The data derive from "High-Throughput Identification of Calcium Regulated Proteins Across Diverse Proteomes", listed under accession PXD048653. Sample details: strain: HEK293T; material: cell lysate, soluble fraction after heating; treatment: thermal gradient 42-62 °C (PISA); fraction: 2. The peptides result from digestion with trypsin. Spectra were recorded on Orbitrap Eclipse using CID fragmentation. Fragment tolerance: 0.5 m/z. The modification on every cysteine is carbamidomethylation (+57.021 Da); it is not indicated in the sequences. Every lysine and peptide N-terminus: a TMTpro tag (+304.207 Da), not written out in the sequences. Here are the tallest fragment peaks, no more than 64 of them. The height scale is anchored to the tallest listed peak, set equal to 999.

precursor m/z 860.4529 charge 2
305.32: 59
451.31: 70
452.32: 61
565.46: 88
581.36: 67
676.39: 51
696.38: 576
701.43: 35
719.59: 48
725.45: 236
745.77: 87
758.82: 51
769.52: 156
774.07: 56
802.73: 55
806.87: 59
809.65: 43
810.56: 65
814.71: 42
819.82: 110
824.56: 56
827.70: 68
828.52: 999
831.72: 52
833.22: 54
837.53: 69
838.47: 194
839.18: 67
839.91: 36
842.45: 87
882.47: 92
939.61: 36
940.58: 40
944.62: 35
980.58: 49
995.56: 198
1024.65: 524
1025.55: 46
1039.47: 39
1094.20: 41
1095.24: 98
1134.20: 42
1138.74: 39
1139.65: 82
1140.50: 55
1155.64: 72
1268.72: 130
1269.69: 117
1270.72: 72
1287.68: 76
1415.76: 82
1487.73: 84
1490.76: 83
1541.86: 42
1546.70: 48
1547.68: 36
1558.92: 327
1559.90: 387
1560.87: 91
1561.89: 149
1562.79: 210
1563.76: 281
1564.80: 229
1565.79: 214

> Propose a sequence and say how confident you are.
1. FEDWLCNK [0.99]

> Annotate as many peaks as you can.
451.31 → y1
452.32 → b1
565.46 → y2
581.36 → b2
696.38 → b3
725.45 → y3
838.47 → y4
882.47 → b4
995.56 → b5
1024.65 → y5
1025.55 → y5 M+1
1139.65 → y6
1140.50 → y6 M+1
1155.64 → b6
1268.72 → y7

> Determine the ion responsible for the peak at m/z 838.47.
m/z 838.47 is due to y4, that is, the last 4 residues (LCNK), charge 1+.

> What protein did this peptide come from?
RNA-binding protein 5 (RBM5, P52756), residues 182 to 189.

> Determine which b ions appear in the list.
b1, b2, b3, b4, b5 and b6.